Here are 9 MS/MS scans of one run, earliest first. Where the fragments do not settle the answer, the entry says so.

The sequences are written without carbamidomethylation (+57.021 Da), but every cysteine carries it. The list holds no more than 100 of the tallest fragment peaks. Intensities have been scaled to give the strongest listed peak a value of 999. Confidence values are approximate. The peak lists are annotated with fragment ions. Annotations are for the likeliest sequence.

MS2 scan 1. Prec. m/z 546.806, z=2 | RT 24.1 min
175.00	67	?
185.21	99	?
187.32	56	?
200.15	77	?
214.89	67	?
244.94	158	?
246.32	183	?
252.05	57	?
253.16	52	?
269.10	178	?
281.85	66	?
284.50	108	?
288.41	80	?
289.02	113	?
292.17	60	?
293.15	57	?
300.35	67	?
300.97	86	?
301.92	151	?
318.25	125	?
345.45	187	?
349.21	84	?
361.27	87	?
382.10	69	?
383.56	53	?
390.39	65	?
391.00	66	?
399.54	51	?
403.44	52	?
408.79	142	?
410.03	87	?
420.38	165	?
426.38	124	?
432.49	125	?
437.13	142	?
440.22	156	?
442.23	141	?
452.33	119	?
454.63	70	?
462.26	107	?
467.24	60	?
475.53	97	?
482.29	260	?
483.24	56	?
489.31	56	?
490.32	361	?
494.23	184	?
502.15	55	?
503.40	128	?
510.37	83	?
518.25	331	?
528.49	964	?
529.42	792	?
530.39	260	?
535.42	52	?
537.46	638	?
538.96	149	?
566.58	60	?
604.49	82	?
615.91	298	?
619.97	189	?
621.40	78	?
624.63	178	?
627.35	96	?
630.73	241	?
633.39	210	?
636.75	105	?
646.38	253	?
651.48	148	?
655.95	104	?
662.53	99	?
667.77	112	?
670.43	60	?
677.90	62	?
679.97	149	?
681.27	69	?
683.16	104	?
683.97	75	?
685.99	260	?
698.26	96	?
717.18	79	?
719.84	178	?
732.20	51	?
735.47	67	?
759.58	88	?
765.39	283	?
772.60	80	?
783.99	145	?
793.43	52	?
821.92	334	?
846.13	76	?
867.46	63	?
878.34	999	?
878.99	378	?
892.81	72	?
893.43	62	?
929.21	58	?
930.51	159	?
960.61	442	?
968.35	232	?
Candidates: no confident match

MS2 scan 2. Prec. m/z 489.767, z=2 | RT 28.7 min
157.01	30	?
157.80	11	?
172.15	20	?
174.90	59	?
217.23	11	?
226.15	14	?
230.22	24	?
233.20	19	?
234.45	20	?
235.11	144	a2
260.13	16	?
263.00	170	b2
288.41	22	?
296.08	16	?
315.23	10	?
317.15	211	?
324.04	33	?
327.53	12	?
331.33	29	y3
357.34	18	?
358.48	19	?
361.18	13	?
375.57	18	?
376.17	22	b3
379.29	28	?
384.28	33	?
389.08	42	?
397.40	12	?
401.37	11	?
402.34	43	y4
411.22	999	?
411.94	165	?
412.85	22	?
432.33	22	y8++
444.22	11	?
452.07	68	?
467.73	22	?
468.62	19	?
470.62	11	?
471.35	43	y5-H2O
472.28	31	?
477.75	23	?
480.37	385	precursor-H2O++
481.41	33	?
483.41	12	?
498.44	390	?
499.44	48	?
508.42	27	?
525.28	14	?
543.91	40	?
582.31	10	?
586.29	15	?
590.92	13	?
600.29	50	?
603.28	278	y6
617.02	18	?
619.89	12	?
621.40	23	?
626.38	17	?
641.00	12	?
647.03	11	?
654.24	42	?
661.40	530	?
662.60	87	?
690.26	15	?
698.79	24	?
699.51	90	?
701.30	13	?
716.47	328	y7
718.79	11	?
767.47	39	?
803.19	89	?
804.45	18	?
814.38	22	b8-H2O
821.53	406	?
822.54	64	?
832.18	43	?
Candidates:
- DFINSAALK (probable, 90%)
- GVCYPLIR isolated at M+1 (outside chance, 5%)
Different peptides fit this precursor.

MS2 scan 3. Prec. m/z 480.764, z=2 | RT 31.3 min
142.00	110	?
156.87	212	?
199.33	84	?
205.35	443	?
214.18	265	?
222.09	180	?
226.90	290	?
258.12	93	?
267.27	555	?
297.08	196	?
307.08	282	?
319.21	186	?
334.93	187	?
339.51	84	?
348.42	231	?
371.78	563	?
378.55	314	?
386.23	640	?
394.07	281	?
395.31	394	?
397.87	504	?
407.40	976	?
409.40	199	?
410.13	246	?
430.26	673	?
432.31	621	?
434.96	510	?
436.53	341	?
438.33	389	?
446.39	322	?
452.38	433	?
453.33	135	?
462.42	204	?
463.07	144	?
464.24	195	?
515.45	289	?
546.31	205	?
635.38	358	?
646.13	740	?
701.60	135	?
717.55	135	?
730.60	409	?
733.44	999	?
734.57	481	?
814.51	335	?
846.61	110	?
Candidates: unknown

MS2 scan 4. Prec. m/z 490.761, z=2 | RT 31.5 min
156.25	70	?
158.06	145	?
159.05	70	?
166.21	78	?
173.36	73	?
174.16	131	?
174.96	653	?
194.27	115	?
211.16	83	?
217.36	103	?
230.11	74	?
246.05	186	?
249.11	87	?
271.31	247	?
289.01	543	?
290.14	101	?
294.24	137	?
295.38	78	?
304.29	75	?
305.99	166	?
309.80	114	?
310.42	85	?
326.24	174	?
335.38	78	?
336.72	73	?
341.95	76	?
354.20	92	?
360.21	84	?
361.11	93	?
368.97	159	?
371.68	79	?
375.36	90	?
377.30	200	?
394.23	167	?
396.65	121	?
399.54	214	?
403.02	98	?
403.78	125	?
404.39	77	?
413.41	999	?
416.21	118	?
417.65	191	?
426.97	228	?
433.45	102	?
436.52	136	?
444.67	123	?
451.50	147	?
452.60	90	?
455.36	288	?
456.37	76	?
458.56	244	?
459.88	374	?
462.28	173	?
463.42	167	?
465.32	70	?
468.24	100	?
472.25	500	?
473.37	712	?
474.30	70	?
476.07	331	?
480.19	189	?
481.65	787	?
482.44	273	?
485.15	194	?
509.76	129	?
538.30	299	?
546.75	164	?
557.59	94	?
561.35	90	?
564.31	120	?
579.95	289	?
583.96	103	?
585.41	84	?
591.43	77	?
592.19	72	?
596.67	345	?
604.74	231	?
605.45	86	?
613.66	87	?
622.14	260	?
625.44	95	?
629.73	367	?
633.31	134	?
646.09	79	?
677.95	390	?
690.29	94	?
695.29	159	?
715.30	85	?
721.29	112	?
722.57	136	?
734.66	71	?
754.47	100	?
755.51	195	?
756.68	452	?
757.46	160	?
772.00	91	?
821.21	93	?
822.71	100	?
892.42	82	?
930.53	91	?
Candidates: no confident match

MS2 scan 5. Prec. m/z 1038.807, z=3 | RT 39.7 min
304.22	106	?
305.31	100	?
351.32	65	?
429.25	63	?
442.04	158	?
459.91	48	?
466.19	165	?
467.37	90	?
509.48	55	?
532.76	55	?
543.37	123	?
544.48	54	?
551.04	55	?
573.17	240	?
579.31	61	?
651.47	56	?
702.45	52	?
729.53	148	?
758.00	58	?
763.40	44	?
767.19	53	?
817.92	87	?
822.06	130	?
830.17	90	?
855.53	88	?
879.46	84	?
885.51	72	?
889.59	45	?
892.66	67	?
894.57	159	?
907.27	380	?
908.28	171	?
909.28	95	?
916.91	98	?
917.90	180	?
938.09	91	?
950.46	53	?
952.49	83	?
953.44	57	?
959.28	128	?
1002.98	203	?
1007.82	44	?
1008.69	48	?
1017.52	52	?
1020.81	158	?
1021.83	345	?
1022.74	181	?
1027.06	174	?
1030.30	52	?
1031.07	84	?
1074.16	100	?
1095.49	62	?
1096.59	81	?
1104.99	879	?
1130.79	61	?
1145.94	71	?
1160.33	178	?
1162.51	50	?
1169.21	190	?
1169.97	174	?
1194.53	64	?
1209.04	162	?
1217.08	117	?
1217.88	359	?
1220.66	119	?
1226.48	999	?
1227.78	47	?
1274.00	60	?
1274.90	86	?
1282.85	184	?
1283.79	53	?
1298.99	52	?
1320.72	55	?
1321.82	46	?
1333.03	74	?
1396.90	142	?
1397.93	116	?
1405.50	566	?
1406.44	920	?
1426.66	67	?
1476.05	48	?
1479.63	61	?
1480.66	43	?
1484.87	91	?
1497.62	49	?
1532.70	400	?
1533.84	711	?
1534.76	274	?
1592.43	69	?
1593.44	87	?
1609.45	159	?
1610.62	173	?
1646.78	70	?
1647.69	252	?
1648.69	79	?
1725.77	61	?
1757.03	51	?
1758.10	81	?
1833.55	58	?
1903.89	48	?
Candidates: unknown

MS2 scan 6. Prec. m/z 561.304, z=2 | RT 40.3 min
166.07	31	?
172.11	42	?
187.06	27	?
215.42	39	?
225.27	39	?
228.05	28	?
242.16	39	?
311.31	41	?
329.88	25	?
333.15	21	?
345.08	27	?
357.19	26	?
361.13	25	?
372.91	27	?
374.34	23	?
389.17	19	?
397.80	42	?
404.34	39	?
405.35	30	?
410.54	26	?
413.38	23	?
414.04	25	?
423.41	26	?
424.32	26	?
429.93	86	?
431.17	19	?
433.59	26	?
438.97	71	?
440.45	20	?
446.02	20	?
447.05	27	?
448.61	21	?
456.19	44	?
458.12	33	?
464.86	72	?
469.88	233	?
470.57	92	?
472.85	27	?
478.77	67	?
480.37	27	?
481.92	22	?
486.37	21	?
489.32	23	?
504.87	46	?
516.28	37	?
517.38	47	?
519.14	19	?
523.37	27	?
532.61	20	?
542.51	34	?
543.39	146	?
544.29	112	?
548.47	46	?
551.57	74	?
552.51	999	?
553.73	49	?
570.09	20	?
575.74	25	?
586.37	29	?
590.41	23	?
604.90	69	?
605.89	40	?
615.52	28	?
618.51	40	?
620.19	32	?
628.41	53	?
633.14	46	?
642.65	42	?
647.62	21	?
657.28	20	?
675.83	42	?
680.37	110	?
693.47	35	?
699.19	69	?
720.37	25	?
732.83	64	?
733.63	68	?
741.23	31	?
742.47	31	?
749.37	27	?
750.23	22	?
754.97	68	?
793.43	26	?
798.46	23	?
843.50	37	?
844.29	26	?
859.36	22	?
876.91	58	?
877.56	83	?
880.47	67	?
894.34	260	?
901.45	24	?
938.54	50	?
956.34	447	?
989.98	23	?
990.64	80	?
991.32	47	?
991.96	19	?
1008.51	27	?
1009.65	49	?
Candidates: no peptide assigned

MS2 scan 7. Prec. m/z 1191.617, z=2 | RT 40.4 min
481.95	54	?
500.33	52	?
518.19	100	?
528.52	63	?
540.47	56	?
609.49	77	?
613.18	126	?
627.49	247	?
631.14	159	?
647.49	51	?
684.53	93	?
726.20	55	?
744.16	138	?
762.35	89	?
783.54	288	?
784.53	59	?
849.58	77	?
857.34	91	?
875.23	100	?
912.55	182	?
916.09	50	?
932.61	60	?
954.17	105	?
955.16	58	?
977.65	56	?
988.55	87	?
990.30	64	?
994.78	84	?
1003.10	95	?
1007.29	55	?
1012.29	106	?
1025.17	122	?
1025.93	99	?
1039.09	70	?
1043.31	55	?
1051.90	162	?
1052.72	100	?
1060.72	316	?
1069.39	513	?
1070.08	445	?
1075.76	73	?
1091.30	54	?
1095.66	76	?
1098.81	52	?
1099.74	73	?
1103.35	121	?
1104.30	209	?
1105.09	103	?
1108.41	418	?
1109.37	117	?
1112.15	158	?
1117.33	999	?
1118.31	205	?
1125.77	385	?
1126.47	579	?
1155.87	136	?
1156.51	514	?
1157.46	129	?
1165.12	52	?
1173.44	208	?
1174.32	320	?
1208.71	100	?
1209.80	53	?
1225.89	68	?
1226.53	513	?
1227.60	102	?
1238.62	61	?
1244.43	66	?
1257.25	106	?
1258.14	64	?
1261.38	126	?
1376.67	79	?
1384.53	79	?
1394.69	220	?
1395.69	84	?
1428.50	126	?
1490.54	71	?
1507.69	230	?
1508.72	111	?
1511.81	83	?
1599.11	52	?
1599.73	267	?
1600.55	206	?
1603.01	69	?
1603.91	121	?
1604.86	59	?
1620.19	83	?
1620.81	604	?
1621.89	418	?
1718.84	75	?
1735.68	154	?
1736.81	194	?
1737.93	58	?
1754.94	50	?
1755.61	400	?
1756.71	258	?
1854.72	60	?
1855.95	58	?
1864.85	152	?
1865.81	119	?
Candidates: not identified

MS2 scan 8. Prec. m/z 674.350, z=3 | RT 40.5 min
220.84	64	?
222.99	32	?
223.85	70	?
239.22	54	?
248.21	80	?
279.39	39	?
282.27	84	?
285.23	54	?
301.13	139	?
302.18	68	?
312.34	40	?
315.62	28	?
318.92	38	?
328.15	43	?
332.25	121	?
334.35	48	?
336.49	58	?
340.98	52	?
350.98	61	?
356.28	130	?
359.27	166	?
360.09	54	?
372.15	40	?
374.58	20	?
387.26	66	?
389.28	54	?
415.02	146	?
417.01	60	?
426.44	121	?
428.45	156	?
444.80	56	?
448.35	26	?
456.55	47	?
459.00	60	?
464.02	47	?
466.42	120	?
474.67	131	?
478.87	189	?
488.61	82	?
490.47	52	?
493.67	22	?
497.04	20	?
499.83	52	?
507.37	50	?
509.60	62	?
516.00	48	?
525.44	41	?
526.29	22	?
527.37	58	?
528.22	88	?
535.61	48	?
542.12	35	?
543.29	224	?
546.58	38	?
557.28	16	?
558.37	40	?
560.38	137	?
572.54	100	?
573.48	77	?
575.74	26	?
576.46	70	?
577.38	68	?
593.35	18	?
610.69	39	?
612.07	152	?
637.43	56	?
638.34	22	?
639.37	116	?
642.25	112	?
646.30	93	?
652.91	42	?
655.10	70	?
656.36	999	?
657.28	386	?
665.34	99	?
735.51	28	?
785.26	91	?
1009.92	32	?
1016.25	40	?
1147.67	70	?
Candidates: no confident match

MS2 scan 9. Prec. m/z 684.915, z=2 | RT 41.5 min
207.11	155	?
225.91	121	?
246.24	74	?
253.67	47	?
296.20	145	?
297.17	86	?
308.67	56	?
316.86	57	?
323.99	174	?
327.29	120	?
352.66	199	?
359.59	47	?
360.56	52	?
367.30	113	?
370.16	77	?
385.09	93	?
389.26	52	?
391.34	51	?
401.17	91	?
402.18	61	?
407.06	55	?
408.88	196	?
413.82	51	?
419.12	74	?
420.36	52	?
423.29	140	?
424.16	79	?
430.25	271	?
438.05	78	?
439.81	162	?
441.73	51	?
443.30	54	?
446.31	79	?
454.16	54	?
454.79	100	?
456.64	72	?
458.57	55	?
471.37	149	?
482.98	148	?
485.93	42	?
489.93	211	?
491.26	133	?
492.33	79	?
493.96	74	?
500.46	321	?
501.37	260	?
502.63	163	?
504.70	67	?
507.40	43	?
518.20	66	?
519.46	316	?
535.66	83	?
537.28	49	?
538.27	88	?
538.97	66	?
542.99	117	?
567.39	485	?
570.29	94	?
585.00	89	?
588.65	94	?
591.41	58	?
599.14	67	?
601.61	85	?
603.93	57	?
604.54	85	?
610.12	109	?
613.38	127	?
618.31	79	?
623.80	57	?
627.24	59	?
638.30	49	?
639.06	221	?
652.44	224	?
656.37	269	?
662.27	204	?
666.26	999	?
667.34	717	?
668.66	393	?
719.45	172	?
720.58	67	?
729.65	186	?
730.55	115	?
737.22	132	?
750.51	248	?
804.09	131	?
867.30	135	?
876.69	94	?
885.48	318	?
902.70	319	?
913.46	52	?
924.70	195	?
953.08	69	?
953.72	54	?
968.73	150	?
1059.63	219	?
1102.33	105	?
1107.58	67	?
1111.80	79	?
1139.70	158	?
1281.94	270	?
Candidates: unknown

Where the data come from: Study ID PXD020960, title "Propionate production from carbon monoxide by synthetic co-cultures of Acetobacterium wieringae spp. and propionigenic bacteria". The study's record names Acetobacterium wieringae and Anaerotignum neopropionicum DSM 3847. Cell pellets lysed in SDS buffer with sonication; 60 µg protein run shortly on SDS-PAGE, lane cut into four slices, reduced, alkylated, in-gel trypsin digested, C18 cleanup; nanoLC C18 reversed phase, LTQ-Orbitrap XL positive mode, data-dependent CID MS/MS, label-free quantitation. Conditions of this sample: strain: Acetobacterium wieringae strain JM + Anaerotignum neopropionicum DSM 3847; material: cell pellet; treatment: carbon monoxide with 20 mM acetate; medium: basal medium with 1 mM formate, 0.1 g/L yeast extract, 20 mM acetate, CO/N2/CO2 (50:30:20) headspace; time: day 15; extract: SDS lysate, in-gel trypsin digest; fraction: gel slice 1. Cleavage enzyme: trypsin. Ion dissociation was performed by CID. Fragment m/z values are accurate only to about 0.5.